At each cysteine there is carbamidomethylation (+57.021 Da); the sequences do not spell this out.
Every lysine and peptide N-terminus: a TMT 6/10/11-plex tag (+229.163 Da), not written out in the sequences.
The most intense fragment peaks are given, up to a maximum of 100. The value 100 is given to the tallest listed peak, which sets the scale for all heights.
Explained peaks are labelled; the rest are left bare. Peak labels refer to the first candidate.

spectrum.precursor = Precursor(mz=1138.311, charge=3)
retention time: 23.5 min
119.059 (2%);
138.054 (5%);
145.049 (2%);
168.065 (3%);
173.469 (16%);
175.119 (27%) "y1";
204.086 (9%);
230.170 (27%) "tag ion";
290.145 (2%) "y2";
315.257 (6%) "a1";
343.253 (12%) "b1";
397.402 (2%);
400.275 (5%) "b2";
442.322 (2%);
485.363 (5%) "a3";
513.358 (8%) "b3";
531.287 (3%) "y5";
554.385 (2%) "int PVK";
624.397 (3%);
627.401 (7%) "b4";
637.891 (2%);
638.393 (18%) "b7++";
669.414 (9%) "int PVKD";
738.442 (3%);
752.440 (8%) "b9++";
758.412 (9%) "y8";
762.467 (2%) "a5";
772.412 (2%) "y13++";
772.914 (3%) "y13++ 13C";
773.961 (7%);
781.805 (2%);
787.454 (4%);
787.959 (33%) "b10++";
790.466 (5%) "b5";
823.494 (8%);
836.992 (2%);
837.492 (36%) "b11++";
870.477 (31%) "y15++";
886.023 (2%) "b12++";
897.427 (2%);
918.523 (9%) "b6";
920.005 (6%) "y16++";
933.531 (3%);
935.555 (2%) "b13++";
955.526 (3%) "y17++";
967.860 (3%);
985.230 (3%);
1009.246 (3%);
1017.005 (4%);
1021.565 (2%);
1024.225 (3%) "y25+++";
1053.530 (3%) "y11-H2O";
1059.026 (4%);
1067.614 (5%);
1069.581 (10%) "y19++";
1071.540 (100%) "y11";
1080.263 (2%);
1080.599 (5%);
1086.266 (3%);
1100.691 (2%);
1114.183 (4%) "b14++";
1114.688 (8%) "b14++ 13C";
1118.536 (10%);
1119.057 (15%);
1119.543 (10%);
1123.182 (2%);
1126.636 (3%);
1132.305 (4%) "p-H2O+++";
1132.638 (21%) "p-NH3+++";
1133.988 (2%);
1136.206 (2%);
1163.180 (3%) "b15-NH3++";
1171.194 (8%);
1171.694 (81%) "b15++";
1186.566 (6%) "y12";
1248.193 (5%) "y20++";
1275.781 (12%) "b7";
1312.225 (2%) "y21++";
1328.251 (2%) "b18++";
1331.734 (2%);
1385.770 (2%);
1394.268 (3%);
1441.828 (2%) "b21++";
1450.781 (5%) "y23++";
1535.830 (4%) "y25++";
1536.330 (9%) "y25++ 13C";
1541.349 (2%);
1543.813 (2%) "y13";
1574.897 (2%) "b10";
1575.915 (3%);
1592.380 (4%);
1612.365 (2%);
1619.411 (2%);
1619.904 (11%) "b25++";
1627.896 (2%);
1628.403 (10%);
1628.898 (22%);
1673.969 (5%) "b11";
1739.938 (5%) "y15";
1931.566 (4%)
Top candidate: IGINYQKPMAVPVKDPSEGGLAAVDR
Probability correct: 99%
Other contenders: none close
Mods: only the fixed ones
Molecular formula: C144[13C]12H257N36[15N]3O43S
Matched intensity: 73%
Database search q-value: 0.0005

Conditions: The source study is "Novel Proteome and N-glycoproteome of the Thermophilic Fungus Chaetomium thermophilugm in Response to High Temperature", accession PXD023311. The material is from Thermochaetoides thermophila. Peptides were produced with trypsin as the protease. Spectra were recorded on Q Exactive Plus using HCD fragmentation.